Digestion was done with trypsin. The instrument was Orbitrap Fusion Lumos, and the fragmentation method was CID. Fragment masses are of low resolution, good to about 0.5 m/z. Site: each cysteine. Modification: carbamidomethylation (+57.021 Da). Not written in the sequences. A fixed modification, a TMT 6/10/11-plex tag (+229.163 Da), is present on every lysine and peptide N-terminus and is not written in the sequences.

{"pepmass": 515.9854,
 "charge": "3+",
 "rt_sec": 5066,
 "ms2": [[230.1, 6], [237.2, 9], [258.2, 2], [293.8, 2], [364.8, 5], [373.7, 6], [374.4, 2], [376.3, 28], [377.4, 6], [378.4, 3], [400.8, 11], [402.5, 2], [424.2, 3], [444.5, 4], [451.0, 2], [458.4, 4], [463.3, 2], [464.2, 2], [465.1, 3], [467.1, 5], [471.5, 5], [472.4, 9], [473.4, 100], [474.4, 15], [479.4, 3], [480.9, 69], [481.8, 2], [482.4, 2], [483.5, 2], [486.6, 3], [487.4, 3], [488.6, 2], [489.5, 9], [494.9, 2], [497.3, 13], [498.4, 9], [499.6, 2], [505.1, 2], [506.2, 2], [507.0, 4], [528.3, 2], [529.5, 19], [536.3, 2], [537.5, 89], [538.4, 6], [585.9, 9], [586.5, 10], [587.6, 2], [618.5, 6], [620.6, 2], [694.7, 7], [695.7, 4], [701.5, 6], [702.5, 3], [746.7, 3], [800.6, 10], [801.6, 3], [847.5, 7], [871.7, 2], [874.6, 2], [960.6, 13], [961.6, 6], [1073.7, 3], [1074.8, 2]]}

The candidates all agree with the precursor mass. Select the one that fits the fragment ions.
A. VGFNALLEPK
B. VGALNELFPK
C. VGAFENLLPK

It is C, VGAFENLLPK. Matches (b and y ions) = 5 for A, 6 for B and 9 for C.

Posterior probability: 0.98
Assigned peaks:
* 237.2 = y2++
* 376.3 = y1+
* 377.4 = y1+ isotope
* 473.4 = y2+
* 474.4 = y2+ isotope
* 480.9 = b7++
* 537.5 = b8++
* 585.9 = b9++
* 586.5 = y3+
* 587.6 = y3+ isotope
* 847.5 = b6+
* 960.6 = b7+
* 961.6 = b7+ isotope
* 1073.7 = b8+
* 1074.8 = b8+ isotope